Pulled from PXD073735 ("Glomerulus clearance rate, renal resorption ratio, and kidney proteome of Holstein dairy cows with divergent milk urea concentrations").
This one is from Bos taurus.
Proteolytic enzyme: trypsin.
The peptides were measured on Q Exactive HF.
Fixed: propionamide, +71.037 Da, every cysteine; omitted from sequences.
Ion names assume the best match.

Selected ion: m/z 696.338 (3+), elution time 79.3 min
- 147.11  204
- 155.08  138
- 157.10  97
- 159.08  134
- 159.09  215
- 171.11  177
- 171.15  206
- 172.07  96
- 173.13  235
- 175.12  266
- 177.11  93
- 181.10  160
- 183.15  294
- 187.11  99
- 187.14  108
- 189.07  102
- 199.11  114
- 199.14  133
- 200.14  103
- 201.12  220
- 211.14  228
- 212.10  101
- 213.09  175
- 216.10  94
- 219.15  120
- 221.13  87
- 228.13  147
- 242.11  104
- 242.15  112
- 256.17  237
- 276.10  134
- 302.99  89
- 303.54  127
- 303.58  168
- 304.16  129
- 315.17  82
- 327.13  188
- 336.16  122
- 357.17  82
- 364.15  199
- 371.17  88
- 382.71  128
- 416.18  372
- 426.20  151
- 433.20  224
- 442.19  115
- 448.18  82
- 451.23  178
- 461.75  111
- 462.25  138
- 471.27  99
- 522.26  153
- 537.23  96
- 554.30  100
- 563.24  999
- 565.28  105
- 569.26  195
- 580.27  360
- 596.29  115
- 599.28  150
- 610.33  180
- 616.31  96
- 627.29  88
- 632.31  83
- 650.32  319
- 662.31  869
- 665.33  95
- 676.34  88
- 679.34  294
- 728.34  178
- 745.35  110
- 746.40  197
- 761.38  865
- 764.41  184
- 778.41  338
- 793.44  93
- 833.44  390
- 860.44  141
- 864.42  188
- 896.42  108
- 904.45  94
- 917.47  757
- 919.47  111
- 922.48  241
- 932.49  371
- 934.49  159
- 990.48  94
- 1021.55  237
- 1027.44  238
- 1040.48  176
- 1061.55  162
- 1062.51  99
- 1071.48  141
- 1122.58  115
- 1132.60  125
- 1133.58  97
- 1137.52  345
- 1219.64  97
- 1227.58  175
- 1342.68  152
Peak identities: none
Assignment: no peptide assigned